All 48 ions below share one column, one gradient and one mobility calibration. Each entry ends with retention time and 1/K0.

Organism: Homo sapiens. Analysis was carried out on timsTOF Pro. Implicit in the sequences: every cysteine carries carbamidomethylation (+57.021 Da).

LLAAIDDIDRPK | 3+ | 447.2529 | 50.4 min | 0.778
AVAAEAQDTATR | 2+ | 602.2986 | 19.8 min | 0.895
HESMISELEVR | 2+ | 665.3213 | 45.7 min | 0.993
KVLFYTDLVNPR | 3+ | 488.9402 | 59.4 min | 0.806
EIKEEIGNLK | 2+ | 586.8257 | 33.6 min | 0.911
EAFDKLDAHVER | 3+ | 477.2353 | 33.6 min | 0.805
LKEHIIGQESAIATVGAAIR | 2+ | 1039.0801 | 55.3 min | 1.235
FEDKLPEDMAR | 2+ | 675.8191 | 41.0 min | 0.974
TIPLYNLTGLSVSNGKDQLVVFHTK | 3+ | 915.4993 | 80.8 min | 1.082
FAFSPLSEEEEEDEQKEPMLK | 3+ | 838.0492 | 65.9 min | 1.038
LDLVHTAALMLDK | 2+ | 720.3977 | 80.9 min | 1.033
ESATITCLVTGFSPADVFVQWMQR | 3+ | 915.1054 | 110.0 min | 1.059
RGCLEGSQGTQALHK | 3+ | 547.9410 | 18.6 min | 0.864
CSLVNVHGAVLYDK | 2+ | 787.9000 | 47.3 min | 1.059
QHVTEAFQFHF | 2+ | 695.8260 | 61.5 min | 0.983
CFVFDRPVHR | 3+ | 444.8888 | 33.6 min | 0.768
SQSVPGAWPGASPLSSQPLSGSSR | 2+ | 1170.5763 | 65.7 min | 1.249
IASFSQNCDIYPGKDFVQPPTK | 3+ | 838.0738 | 61.2 min | 1.067
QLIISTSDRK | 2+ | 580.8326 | 26.0 min | 0.915
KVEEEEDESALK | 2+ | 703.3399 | 21.6 min | 0.975
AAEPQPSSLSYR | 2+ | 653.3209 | 34.2 min | 0.932
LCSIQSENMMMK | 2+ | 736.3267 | 46.4 min | 1.007
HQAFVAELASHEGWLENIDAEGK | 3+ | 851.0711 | 72.5 min | 0.992
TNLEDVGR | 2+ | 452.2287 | 26.5 min | 0.808
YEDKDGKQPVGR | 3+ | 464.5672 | 3.9 min | 0.807
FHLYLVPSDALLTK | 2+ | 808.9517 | 78.1 min | 1.107
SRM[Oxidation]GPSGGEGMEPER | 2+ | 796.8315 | 24.9 min | 1.002
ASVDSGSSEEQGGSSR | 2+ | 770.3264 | 13.4 min | 0.959
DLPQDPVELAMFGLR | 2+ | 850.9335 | 100.9 min | 1.090
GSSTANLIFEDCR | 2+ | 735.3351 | 50.9 min | 0.997
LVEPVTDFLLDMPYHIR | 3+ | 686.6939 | 97.9 min | 0.917
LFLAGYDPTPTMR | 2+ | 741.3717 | 67.8 min | 1.037
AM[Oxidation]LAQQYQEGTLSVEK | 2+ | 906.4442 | 45.2 min | 1.116
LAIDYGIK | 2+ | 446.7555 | 50.1 min | 0.813
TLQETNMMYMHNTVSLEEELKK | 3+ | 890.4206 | 61.8 min | 1.092
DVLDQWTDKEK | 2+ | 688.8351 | 46.8 min | 1.007
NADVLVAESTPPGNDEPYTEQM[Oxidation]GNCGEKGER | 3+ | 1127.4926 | 47.0 min | 1.059
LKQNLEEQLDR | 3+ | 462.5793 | 31.3 min | 0.761
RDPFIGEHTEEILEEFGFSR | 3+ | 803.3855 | 85.7 min | 0.955
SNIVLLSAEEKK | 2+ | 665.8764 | 38.5 min | 1.010
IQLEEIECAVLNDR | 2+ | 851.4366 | 80.9 min | 1.079
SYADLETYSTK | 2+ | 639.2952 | 41.1 min | 0.942
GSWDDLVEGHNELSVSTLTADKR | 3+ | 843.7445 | 67.9 min | 1.092
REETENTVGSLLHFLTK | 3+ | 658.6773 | 75.4 min | 0.970
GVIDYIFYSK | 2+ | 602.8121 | 75.6 min | 0.937
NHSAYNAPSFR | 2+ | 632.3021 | 26.7 min | 0.938
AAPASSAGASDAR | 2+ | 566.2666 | 10.7 min | 0.880
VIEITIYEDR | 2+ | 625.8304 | 58.9 min | 0.960